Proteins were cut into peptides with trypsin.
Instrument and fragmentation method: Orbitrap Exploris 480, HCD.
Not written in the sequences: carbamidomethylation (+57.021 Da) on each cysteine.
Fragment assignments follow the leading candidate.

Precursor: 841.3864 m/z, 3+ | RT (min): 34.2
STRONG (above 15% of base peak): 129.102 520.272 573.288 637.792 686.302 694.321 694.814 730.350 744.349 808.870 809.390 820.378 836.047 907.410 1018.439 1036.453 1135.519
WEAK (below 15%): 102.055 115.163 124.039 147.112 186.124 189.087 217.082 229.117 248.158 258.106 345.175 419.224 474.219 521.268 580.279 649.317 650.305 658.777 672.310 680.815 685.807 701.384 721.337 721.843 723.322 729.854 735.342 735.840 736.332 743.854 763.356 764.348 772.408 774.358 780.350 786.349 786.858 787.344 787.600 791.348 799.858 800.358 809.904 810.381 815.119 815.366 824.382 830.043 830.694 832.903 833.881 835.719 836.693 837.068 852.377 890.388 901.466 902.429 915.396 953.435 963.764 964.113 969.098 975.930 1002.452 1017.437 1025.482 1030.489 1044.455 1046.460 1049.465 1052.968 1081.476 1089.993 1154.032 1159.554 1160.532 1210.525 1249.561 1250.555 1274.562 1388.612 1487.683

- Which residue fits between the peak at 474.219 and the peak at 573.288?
  A difference of 99.069 is observed; it matches valine (V), residue mass 99.068.

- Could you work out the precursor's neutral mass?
  Mass (neutral) 2521.137 Da, computed as (m/z − 1.00728) × 3.

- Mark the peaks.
  y(1): 147.112
y(2): 248.158
y(4): 419.224
y(5): 520.272
y(6): 649.317
y(7): 763.356
y(8): 820.378
y(9): 907.410
y(10): 1036.453
y(11): 1135.519
y(12): 1249.561
b(2): 217.082
b(3): 345.175
b(4): 474.219
b(5): 573.288
b(6): 701.384
b(8): 901.466
b(10): 1159.554
b(10) 2+: 580.279
b(12) 2+: 694.321
b(13) 2+: 743.854
y(1)-H2O: 129.102
y(9)-NH3: 890.388
y(10)-H2O: 1018.439
b(12)-NH3 2+: 685.807
b(13)-NH3 2+: 735.342
b(14)-NH3 2+: 799.858
a(2): 189.087
prec-NH3 3+: 835.719
EV internal: 229.117
immonium E: 102.055
b(12)-NH3 2+ isotope: 686.302
b(13)-NH3 2+ isotope: 735.840
b(14)-NH3 2+ isotope: 800.358
prec-NH3 3+ isotope: 836.047
y(12) isotope: 1250.555

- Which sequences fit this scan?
  #1 SEKEVKAEEENNVESGNETGNTK (0.99)

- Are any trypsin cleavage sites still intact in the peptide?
  2, on the C-terminal side of K3 and K6.

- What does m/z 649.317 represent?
  m/z 649.317 is identified as y(6), representing the last 6 residues (ETGNTK), charge 1+.

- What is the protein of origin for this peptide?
  ATP-dependent zinc metalloprotease FtsH (ftsH_2, A0A6N2W4Y3, Bacteroides intestinalis), residues 659 to 681 (not unique: other genes encoding it, 1).